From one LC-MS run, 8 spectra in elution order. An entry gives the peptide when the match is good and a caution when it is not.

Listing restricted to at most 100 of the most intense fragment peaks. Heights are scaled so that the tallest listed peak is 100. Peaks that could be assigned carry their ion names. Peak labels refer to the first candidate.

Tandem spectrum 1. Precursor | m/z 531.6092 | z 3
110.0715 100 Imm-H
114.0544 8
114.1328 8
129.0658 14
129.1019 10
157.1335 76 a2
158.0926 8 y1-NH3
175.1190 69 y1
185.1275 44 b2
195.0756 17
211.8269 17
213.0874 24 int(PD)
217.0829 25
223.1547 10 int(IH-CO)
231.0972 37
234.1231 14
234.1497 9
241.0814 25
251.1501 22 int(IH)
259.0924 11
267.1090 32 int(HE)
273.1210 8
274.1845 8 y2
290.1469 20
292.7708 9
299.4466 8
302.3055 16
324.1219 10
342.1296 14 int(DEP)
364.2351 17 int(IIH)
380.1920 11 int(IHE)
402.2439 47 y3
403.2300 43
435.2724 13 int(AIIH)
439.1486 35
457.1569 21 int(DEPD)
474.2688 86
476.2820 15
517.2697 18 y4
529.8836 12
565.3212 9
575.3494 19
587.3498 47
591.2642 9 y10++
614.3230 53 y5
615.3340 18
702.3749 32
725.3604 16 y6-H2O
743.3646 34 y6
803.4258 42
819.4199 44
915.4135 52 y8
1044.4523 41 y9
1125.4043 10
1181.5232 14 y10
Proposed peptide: IAIIHEGDEPDQVR selected as M+1
Confidence in the match: near certain
Runners-up: none found
Calculated monoisotopic mass: 1590.8002 Da

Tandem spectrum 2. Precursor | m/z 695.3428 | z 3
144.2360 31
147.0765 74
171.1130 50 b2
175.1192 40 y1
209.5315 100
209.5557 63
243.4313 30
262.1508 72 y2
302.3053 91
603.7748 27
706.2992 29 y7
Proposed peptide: LGASVVVNDLGGSAHGQGSDSR selected as M+1
Confidence in the match: toss-up
Runners-up: LGASVVVN[Deamidated]DLGGSAHGQGSDSR (long shot)
Deamidation and a 13C precursor both add about 1 Da.

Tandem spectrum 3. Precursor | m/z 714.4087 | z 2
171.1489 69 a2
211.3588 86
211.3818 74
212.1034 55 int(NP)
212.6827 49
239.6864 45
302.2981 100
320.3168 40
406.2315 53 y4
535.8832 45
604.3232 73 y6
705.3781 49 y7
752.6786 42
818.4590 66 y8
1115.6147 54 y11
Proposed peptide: VVNPTVLTPTTGTK
Confidence in the match: very likely
Runners-up: none found
Calculated monoisotopic mass: 1426.8031 Da
Precursor error: -0.2 ppm
Cleavage: one end was not made by the enzyme

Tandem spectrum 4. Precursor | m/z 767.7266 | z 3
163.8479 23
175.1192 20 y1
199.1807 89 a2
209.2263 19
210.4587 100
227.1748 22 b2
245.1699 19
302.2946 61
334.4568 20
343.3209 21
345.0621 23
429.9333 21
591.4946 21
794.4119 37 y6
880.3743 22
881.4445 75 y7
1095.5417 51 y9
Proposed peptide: ILSENAHNNLVDVSTVQQYR selected as M+1
Confidence in the match: toss-up
Runners-up: LLSENAHNNLVDVSTVQQYR selected as M+1 (toss-up)
I/L variants: identical fragment masses.

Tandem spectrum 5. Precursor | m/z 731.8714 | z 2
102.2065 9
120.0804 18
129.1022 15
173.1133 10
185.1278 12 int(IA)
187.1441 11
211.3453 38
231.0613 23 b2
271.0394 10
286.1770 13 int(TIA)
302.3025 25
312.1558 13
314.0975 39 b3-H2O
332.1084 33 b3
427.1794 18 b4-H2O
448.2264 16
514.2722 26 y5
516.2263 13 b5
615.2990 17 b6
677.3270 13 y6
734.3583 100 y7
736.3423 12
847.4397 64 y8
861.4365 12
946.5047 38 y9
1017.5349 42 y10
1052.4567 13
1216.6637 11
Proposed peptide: DDTIAVLGYGPQGR selected as M+1
Confidence in the match: near certain
Runners-up: none found
Calculated monoisotopic mass: 1460.7260 Da

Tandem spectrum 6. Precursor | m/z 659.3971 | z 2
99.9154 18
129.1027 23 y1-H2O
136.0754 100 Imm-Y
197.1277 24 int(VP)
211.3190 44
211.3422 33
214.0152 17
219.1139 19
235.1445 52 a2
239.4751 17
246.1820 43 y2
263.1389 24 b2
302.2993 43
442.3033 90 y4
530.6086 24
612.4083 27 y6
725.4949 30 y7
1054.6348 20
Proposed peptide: VYTDLLAVPVVK selected as M+1
Confidence in the match: very likely
Runners-up: none found
Calculated monoisotopic mass: 1315.7751 Da

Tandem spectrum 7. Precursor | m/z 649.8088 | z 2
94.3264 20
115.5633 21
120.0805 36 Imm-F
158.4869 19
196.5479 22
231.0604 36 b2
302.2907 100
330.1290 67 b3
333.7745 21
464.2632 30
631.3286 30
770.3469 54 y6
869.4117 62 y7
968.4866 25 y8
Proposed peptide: DDVVVFDEFGR selected as M+1
Confidence in the match: very likely
Runners-up: none found
Calculated monoisotopic mass: 1296.5986 Da
Protein's organism: Rhizopus oryzae

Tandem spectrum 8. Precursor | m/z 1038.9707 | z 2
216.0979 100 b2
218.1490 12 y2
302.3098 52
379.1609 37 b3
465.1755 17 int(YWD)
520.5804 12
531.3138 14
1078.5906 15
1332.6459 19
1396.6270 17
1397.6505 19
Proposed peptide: SQYWDPTFEDTM[Oxidation]DLIAK selected as M+1
Confidence in the match: toss-up
Runners-up: none found

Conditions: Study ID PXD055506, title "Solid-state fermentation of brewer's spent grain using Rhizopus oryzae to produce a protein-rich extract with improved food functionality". Species in the dataset: Hordeum vulgare and Rhizopus arrhizus. Brewer's spent grain, a brewing side stream, was fermented in solid state with the edible fungus Rhizopus oryzae to make a protein-rich extract for food use. Proteomics characterised the protein composition of raw and fermented spent grain and of protein extracts made from fermented and non-fermented grain, including different fermentation times. Recorded for this sample: treatment: solid-state fermentation with Rhizopus oryzae; material: brewer's spent grain. Proteolysis: trypsin. MS/MS on Q Exactive HF, fragmentation by HCD.